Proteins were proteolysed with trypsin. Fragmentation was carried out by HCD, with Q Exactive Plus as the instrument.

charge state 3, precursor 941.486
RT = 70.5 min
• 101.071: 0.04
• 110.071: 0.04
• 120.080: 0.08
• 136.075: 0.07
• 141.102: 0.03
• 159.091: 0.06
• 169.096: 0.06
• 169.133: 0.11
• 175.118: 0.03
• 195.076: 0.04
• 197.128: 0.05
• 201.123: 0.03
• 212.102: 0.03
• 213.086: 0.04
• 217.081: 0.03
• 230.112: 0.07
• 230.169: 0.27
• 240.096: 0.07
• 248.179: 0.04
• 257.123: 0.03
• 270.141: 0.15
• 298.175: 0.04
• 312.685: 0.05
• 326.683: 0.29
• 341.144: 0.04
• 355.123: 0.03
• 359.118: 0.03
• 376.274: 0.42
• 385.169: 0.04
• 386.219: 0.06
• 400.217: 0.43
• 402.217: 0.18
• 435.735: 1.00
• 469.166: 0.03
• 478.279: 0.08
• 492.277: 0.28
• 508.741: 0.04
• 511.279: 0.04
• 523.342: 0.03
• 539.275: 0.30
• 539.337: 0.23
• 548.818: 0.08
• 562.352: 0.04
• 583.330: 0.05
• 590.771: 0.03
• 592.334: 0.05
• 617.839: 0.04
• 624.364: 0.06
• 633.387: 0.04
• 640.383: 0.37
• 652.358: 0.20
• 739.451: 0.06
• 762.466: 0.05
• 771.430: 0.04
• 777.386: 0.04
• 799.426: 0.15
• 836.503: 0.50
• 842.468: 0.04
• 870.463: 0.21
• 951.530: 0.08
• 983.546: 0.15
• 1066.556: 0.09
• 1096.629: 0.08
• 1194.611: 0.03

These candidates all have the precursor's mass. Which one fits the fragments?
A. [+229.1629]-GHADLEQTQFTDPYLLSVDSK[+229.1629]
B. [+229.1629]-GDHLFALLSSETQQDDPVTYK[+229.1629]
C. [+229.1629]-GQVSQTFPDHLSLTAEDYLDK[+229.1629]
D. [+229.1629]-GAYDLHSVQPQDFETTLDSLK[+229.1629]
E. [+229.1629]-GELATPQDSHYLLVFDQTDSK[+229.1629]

B
Totals of matched b and y ions: 1 for A, 22 for B, 1 for C, 1 for D and 1 for E.

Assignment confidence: 99%
Ions assigned:
| m/z | ion |
|---|---|
| 101.071 | immonium Q |
| 110.071 | immonium H |
| 120.080 | immonium F |
| 136.075 | immonium Y |
| 169.133 | PV-CO internal |
| 197.128 | PV internal |
| 201.123 | LS internal |
| 212.102 | TQ-H2O internal |
| 213.086 | DP internal |
| 217.081 | SE internal |
| 230.112 | TQ internal |
| 230.169 | intact tag |
| 257.123 | QQ internal |
| 270.141 | b3++ |
| 298.175 | PVT internal |
| 326.683 | b4++ |
| 359.118 | QDD internal |
| 376.274 | y1+ |
| 400.217 | b5++ |
| 402.217 | b2+ |
| 435.735 | b6++ |
| 492.277 | b7++ |
| 511.279 | a3+ |
| 539.275 | b3+ |
| 539.337 | y2+ |
| 548.818 | b8++ |
| 583.330 | b9-H2O++ |
| 592.334 | b9++ |
| 624.364 | a4+ |
| 640.383 | y3+ |
| 652.358 | b4+ |
| 739.451 | y4+ |
| 771.430 | a5+ |
| 799.426 | b5+ |
| 836.503 | y5+ |
| 842.468 | a6+ |
| 870.463 | b6+ |
| 951.530 | y6+ |
| 983.546 | b7+ |
| 1066.556 | y7+ |
| 1096.629 | b8+ |
| 1194.611 | y8+ |